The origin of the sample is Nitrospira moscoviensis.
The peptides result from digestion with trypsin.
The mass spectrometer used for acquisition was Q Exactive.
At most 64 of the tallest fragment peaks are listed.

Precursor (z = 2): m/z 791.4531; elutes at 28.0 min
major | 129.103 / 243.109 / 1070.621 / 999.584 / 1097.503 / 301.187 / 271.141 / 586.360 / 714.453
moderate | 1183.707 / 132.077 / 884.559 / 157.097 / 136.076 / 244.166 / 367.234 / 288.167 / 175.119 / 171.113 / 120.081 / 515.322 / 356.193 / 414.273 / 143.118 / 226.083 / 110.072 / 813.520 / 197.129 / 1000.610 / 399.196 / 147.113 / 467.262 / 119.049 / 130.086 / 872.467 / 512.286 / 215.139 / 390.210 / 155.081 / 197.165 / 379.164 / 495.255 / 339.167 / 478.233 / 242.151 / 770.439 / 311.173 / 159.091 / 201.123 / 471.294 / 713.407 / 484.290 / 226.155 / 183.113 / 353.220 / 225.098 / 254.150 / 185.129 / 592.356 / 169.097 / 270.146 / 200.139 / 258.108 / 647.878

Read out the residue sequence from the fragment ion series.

The precursor sits at m/z 791.4531 with charge 2+, so the neutral mass is 1580.892 Da.

y series, read from the C-terminus, beginning at water plus a proton (19.018):
y1 147.113: +128.095 = K
y2 244.166: +97.053 = P
y3 301.187: +57.021 = G
y4 414.273: +113.086 = L/I
y5 515.322: +101.049 = T
y6 586.360: +71.038 = A
y7 714.453: +128.093 = K
y8 813.520: +99.067 = V
y9 884.559: +71.039 = A
y10 999.584: +115.025 = D
y11 1070.621: +71.037 = A
y12 1183.707: +113.086 = L/I
The gap from the last y ion to the whole peptide (MH+) is 398.19, which corresponds to a stretch that the mass alone does not identify

b ladder as read from the N-terminus, with a proton (1.007) as the base:
b ion 157.097: +156.090 = possibly R, or G + V (order not shown)
b ion 271.141: +114.044 = N
b ion 399.196: +128.055 = Q
b ion 512.286: +113.090 = L/I

The steps fix <gap 156.090>NQLADAVKATLGPK, where a mass stands for residues that they leave open. L = Leu or Ile.

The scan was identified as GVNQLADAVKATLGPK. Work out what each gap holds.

The gap of 156.090 is GV, calculated 156.090.
Whole peptide: calculated 1580.889 Da, measured 1580.892.

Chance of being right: 99%
Labelled peaks:
147.113,y(1) +K
244.166,y(2) +P
301.187,y(3) +G
414.273,y(4) +L
515.322,y(5) +T
586.360,y(6) +A
714.453,y(7) +K
813.520,y(8) +V
884.559,y(9) +A
999.584,y(10) +D
1070.621,y(11) +A
1183.707,y(12) +L
592.356,y(12)(2+)
713.407,y(14)(2+) +NQ
157.097,b(2) +GV
271.141,b(3) +N
399.196,b(4) +Q
512.286,b(5) +L
130.086,y(1)-NH3
226.155,y(2)-H2O
647.878,y(13)-NH3(2+)
495.255,b(5)-NH3
129.103,a(2)
484.290,a(5)
143.118,internal AV-CO
155.081,internal GP
171.113,internal AV
185.129,internal LA
197.129,internal TL-H2O
200.139,internal KA
215.139,internal TL
242.151,internal QL
243.109,internal NQ
258.108,internal ADA
356.193,internal NQL